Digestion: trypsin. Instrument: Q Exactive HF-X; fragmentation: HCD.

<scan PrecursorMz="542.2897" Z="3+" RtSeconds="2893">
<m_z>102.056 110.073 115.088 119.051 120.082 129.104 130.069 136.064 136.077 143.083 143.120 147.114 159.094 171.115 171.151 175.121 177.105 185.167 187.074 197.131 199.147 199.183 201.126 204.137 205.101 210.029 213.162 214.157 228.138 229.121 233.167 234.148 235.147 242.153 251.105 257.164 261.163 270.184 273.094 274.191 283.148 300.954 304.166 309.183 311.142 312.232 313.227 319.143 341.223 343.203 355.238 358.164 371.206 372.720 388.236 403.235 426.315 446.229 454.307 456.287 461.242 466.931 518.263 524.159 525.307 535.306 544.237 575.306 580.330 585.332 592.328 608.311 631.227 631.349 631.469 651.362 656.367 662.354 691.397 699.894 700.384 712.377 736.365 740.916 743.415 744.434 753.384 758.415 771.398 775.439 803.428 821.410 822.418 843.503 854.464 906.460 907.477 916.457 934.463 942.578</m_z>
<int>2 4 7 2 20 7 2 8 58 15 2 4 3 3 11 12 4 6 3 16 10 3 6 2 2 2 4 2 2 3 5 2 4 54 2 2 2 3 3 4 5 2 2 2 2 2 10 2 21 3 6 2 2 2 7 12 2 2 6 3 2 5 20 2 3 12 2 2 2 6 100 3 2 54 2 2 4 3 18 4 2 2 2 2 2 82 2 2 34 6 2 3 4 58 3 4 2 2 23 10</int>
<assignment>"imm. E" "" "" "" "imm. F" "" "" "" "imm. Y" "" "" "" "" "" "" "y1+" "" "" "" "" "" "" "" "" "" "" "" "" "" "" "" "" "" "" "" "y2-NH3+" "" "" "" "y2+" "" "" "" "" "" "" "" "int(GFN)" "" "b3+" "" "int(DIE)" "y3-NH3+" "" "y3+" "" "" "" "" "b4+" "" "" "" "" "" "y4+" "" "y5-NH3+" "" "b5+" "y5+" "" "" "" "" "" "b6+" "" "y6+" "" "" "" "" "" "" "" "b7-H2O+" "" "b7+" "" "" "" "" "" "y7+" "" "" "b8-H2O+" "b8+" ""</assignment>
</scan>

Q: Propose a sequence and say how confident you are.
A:
- KVDIEADYVGFNVR: very high, 99%

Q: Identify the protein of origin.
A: Hypoxanthine phosphoribosyltransferase (hpt, A0AB35G1K3, Leuconostoc gelidum), residues 135 to 148; number of other genes with the same peptide: 1.

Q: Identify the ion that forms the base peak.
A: The peak at m/z 592.328 belongs to y5+, i.e. the last 5 residues (GFNVR), charge 1+.

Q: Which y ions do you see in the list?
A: y1, y2, y3, y4, y5, y6 and y7.

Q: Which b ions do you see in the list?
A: b3, b4, b5, b6, b7 and b8.